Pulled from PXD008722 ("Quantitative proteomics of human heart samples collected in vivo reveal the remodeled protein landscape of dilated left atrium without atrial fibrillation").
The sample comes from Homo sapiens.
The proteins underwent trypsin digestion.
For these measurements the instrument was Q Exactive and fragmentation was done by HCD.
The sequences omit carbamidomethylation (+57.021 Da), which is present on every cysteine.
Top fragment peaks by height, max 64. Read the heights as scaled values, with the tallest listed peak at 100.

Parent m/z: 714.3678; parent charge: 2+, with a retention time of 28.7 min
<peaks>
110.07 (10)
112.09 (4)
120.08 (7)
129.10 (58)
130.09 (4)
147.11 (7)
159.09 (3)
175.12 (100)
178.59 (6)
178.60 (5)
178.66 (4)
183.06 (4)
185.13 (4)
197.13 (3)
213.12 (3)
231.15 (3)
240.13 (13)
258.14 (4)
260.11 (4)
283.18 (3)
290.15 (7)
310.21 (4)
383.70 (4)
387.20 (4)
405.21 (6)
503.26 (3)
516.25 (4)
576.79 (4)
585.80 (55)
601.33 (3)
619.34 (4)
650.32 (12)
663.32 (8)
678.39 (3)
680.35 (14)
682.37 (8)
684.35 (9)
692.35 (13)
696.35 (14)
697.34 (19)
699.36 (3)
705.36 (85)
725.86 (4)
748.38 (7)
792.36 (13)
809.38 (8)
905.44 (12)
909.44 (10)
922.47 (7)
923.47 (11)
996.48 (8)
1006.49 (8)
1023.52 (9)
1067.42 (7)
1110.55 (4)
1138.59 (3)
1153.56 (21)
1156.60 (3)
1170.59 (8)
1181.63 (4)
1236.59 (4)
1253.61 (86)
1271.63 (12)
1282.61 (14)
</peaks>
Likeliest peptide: KEFTLEFSRDR
Assignment confidence: secure
Elemental formula: C63H98N18O20
Bond coverage: 8 of 10
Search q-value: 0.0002
Annotation:
112.09,imm R-NH3
120.08,imm F
175.12,y1
240.13,b2-H2O
258.14,b2
290.15,y2
387.20,b3-H2O
405.21,b3
503.26,y8-H2O++
516.25,y4-NH3
576.79,y9-H2O++
585.80,y9++
601.33,b5-H2O
619.34,b5
650.32,y10++
663.32,y5-NH3
680.35,y5
705.36,parent-H2O++
748.38,b6
792.36,y6-NH3
809.38,y6
905.44,y7-NH3
922.47,y7
1006.49,y8-NH3
1023.52,y8
1138.59,b9
1153.56,y9-NH3
1170.59,y9
1236.59,b10-NH3
1253.61,b10
1282.61,y10-NH3